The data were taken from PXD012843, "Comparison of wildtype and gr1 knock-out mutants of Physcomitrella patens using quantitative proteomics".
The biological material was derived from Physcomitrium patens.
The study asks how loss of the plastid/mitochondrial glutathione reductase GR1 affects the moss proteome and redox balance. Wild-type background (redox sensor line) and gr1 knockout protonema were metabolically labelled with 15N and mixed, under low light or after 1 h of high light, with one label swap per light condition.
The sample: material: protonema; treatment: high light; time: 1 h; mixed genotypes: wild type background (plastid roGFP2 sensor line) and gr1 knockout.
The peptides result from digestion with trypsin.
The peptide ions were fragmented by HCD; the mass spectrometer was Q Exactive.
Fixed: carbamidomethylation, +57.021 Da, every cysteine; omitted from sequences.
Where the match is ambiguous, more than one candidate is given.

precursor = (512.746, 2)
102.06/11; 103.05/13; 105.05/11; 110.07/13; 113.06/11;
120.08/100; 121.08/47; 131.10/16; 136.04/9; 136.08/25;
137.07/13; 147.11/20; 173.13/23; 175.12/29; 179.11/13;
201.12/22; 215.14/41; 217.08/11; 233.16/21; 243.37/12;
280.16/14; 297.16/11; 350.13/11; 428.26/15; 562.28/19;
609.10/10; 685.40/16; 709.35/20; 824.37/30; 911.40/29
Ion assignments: 175.12 (y1+ +R), 562.28 (y4+ +SWN), 709.35 (y5+ +F), 824.37 (y6+ +D), 911.40 (y7+ +S), 201.12 (b2+ +IS), 173.13 (a2+), 350.13 (int. SDF), 120.08 (F immonium)
Rank 1: ISDFSWNR
Match confidence: 0.99
Also possible: none
Calculated monoisotopic mass: 1023.4774 Da | Bond coverage: 5 of 7 | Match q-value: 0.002 | Measured neutral mass: 1023.477 Da | Order not shown by the fragments: S5-N7